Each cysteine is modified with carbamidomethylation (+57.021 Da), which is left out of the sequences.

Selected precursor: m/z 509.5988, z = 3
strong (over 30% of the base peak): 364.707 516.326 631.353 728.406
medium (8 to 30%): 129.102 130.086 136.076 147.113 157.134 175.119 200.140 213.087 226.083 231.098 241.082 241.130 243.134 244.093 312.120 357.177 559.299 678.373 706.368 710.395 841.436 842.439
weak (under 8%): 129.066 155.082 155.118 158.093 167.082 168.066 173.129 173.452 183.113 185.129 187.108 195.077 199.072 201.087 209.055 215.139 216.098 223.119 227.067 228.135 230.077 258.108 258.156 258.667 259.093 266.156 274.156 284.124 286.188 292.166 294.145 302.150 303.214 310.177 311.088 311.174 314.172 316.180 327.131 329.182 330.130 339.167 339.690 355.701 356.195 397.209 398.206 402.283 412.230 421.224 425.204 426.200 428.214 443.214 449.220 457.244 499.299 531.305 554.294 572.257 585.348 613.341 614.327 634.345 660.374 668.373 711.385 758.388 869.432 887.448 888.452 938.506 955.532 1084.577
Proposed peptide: EEAIENIPN[Deamidated]NVKR - 50%; alternatively EEALENIPN[Deamidated]NVKR - 50%
Precursor neutral mass: 1525.775 Da
Peak labels, assuming the first: y_1+ (175.119), y_2+ (303.214), y_3+ (402.283), y_4+ (516.326), y_4++ (258.667), y_5+ (631.353), y_5++ (316.180), y_6+ (728.406), y_6++ (364.707), y_8+ (955.532), y_9+ (1084.577), b_2+ (259.093), b_3+ (330.130), b_4+ (443.214), b_5+ (572.257), y_1-NH3+ (158.093), y_2-NH3+ (286.188), y_4-NH3+ (499.299), y_5-NH3+ (614.327), y_6-NH3+ (711.385), y_6-NH3++ (356.195), y_8-NH3+ (938.506), b_2-H2O+ (241.082), b_3-H2O+ (312.120), b_4-H2O+ (425.204), a_2+ (231.098), int AI-CO (157.134), int AI (185.129), int NI-CO (200.140), int EA (201.087), int PN[Deamidated] (213.087), int IE-CO (215.139), int EN-CO (216.098), int EN-H2O (226.083), int NI (228.135), int N[Deamidated]N (230.077), int IE (243.134), int EN (244.093), int EAI (314.172), int PN[Deamidated]N (327.131), int IEN-H2O (339.167), int IEN (357.177), int PN[Deamidated]NV (426.200), int AIEN (428.214), int N[Deamidated]NVK (457.244), int PN[Deamidated]NVK (554.294)

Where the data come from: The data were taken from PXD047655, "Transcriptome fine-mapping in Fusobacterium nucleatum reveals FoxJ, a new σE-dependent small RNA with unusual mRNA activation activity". The sample was obtained from Fusobacterium nucleatum subsp. nucleatum ATCC 23726. Sample conditions: strain: ATCC 23726; material: cells; genome: NZ_CP028109.1. The proteins were cleaved with trypsin. The measurements used Orbitrap Fusion as the mass spectrometer and HCD for fragmentation.